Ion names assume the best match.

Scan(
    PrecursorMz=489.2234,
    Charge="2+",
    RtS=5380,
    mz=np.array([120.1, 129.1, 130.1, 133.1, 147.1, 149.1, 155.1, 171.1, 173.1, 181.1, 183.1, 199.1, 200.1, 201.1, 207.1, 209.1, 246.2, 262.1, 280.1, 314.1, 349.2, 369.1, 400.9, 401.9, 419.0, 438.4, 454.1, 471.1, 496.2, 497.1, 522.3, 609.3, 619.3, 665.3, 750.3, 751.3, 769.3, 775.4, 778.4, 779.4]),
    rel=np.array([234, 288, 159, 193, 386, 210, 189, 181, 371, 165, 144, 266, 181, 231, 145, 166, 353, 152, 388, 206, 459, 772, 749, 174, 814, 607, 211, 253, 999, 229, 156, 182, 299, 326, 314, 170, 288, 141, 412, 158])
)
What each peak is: y(1) +K = 147.1, y(2) +D = 262.1, y(3) +S = 349.2, y(4) +F = 496.2, y(5) +I = 609.3, y(6) +C[+57.0215] = 769.3, b(2) +[-17.0265]-QP = 209.1, b(3) +C[+57.0215] = 369.1, y(1)-H2O = 129.1, a(2) = 181.1, immonium F = 120.1, y(4) isotope = 497.1
Proposed sequence: [-17.0265]-QPC[+57.0215]IFSDK
Conf.: 99%
Modifications: cyclisation to pyroglutamate on the N-terminus and carbamidomethylation on C3 | Calculated monoisotopic mass: 976.4324 Da | Precursor mass error: -0.2 ppm | Protein match: AP-3 complex subunit beta-1 (Ap3b1, Q9Z1T1) | Species: Mus musculus | Precursor neutral mass: 976.432 Da

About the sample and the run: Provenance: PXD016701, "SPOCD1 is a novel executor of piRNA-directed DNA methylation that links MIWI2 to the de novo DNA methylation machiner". The sample derives from Mus musculus. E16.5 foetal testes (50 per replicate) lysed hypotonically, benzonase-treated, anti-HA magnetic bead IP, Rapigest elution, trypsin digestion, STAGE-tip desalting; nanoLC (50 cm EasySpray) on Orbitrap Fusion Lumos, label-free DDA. Conditions of this sample: material: foetal testis; time: embryonic day 16.5; genotype: wild type; treatment: benzonase; extract: anti-HA immunoprecipitation. The proteins were cleaved with trypsin. Instrument: Orbitrap Fusion Lumos, HCD. Fragments were measured at unit resolution, so match them within 0.5 m/z.